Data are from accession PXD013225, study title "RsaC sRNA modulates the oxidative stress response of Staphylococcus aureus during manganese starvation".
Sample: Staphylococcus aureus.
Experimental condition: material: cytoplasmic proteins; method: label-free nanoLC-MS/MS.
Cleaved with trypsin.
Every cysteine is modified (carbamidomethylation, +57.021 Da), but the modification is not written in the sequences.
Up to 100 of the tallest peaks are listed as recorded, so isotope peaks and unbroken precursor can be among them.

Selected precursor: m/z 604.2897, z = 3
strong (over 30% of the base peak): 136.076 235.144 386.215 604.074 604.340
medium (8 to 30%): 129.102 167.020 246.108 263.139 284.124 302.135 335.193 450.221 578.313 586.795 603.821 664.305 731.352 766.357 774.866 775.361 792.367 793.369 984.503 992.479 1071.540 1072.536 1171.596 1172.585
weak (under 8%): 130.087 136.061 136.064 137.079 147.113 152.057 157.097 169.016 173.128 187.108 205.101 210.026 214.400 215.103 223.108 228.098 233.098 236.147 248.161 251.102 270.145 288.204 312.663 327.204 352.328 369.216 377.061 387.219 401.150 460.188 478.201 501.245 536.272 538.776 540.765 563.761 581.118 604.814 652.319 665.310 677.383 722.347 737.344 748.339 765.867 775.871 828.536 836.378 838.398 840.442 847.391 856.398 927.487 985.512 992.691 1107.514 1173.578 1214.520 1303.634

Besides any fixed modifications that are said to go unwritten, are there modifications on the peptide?
Yes, this peptide carries deamidation on N14.

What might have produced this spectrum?
VYSGTMTSGSYVKN[Deamidated]STK [near certain, 99%]

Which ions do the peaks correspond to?
129.102 -> y1-H2O, 130.087 -> y1-NH3, 136.076 -> immonium Y, 137.079 -> immonium Y isotope, 147.113 -> y1, 205.101 -> internal-TM-CO, 223.108 -> internal-YS-CO, 228.098 -> internal-SGT-H2O, 233.098 -> internal-TM, 235.144 -> a2, 236.147 -> a2 isotope, 246.108 -> internal-SGT, 248.161 -> y2, 251.102 -> internal-YS, 263.139 -> b2, 335.193 -> y3, 450.221 -> y4, 536.272 -> y10^2, 578.313 -> y5, 586.795 -> y11^2, 652.319 -> y12^2, 677.383 -> y6, 722.347 -> y14-H2O^2, 731.352 -> y14^2, 765.867 -> y15-H2O^2, 766.357 -> y15-NH3^2, 774.866 -> y15^2, 775.361 -> y15^2 isotope, 840.442 -> y7, 847.391 -> y16-H2O^2, 856.398 -> y16^2, 927.487 -> y8, 984.503 -> y9, 985.512 -> y9 isotope, 1071.540 -> y10, 1072.536 -> y10 isotope, 1172.585 -> y11, 1173.578 -> y11 isotope, 1303.634 -> y12

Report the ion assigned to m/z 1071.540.
m/z 1071.540 represents y10, namely the last 10 residues (SGSYVKNSTK), charge 1+.

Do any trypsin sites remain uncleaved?
1 left uncut: after K13.

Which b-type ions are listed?
b2.

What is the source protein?
Elongation factor G (fusA, P68790), residues 330 to 346; the same sequence is also encoded elsewhere (other genes: 1).